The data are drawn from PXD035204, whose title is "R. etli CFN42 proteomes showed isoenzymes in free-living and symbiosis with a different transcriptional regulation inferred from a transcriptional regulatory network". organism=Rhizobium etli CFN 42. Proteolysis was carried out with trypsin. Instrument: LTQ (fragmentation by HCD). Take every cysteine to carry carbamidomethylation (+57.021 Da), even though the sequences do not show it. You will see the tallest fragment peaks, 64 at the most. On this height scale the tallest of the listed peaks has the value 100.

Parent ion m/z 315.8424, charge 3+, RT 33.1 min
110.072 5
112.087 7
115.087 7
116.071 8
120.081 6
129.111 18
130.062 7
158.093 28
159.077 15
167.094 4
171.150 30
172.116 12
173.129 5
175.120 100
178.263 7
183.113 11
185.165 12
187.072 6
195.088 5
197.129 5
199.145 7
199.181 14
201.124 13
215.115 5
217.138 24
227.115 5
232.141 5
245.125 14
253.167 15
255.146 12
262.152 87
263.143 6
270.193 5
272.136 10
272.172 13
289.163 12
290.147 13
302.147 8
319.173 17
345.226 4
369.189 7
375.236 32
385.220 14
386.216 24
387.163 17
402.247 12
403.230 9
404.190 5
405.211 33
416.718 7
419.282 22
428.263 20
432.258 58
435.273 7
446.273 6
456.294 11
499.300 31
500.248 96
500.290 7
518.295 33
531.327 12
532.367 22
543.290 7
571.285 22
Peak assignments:
* 175.120 = y(1)
* 262.152 = y(2)
* 375.236 = y(3)
* 446.273 = y(4)
* 416.718 = y(7)(2+)
* 270.193 = b(2)
* 385.220 = b(3)
* 500.248 = b(4)
* 571.285 = b(5)
* 158.093 = y(1)-17
* 245.125 = y(2)-17
* 428.263 = y(4)-18
* 543.290 = y(5)-18
* 253.167 = b(2)-17
* 159.077 = internal DA-28
* 173.129 = internal LS-28
* 183.113 = internal LS-18
* 187.072 = internal DA
* 201.124 = internal LS
* 272.136 = internal RD
* 387.163 = internal RDD
* 112.087 = imm(R-17)
Peptide call: IRDDALSR
How sure: near certain, 99%
Mods: none; Monoisotopic mass: 944.5039 Da; Mass error: +1.5 ppm; Share of listed intensity explained: 48%; Cleavages seen: 7 of 7; Protein match: Phosphomethylpyrimidine synthase (thiC, Q2K206)